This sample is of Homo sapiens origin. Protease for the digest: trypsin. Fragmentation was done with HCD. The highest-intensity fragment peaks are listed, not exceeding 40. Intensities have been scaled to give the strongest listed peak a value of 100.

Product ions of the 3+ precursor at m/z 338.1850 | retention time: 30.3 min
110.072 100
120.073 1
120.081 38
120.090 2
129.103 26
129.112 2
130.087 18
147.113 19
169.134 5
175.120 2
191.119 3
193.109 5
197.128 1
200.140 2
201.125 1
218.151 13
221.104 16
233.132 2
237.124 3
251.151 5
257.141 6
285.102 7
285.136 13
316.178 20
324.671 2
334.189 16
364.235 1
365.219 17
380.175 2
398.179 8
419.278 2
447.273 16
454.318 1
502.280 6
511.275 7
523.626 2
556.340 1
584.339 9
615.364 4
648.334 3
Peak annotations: H immonium 110.072, F immonium 120.081, y1-H2O 129.103, y1 147.113, y1-NH3 130.087, y3 365.219, b4-CH4SO 447.273, b2-CH4SO 221.104, b3-CH4SO 334.189, internal HF 285.136, y2 218.151, b2 285.102, b4 511.275, y4 502.280, internal HF-CO 257.141, internal LH 251.151, y5 615.364, b5 648.334, b3-H2O 380.175, y2-H2O 200.140, b5²⁺ 324.671, internal ILH 364.235, y2-NH3 201.125
Top hit: HM(ox)ILHFAK
How sure: very strong, 99%
Alternatives: none in contention
Calculated monoisotopic mass: 1011.5324 Da; Precursor mass error: +0.8 ppm; Share of listed intensity explained: 83%; Cleavages seen: 6 of 7; From protein: 6-phosphofructo-2-kinase/fructose-2,6-bisphosphatase 3 (PFKFB3, Q16875); Position in protein: 135-142; Residues whose order the peaks leave open: H1-M2